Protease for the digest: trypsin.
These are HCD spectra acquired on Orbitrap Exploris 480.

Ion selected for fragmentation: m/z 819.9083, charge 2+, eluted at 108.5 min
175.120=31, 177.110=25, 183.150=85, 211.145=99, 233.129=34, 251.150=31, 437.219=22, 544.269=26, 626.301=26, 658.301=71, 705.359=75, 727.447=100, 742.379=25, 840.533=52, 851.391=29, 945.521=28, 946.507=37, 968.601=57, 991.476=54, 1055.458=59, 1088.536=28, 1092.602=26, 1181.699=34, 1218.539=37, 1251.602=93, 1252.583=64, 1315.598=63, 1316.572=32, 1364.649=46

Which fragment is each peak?
175.120 y1+ +R, 851.391 y7+, 1218.539 y10+ +YGF, 1315.598 y11+ +P, 658.301 y11++, 211.145 b2+ +LP, 946.507 b9+, 991.476 y9-CH4SO+, 1251.602 y11-CH4SO+, 626.301 y11-CH4SO++, 183.150 a2+

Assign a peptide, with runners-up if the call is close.
- LPLPYGFSAM[+15.9949]QGWR: confident, 99%

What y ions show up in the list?
y1, y7, y10 and y11.

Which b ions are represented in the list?
b2 and b9.